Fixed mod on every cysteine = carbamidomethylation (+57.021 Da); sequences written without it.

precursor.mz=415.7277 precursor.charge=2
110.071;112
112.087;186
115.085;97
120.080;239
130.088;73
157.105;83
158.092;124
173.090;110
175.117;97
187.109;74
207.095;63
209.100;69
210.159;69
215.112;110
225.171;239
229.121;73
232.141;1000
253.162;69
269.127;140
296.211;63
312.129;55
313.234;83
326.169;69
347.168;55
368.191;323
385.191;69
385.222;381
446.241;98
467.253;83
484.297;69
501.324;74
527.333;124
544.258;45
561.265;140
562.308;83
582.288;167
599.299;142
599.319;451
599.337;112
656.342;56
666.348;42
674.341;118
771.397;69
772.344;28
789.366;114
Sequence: RLDVDGR, almost certain
PTMs: none
Formula: C33H59N13O12
Calculated mass: 829.4406 Da
Error: +0.3 ppm
Fragment annotation:
110.071;112 ?
112.087;186 R-17 immonium
115.085;97 ?
120.080;239 ?
130.088;73 ?
157.105;83 y1-18
158.092;124 y1-17
173.090;110 ?
175.117;97 y1
187.109;74 ?
207.095;63 ?
209.100;69 ?
210.159;69 ?
215.112;110 y2-17
225.171;239 ?
229.121;73 LD internal
232.141;1000 y2
253.162;69 b2-17
269.127;140 ?
296.211;63 ?
312.129;55 ?
313.234;83 ?
326.169;69 ?
347.168;55 y3
368.191;323 b3-17
385.191;69 ?
385.222;381 b3
446.241;98 y4
467.253;83 b4-17
484.297;69 b4
501.324;74 ?
527.333;124 ?
544.258;45 ?
561.265;140 y5
562.308;83 ?
582.288;167 b5-17
599.299;142 ?
599.319;451 b5
599.337;112 ?
656.342;56 b6
666.348;42 ?
674.341;118 y6
771.397;69 ?
772.344;28 ?
789.366;114 ?

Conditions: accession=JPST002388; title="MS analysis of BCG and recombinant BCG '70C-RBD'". The study checks expression of a recombinant fusion protein (MPB70 C-terminal region with the SARS-CoV-2 spike receptor-binding domain) in Mycobacterium bovis BCG. Culture filtrate and cell lysate of parental BCG and recombinant BCG 70C-RBD were separated by SDS-PAGE, and bands near 40 and 60 kDa were analysed by LC-MS/MS. Enzyme used for proteolysis: trypsin. Tandem mass spectra were obtained on TripleTOF 5600.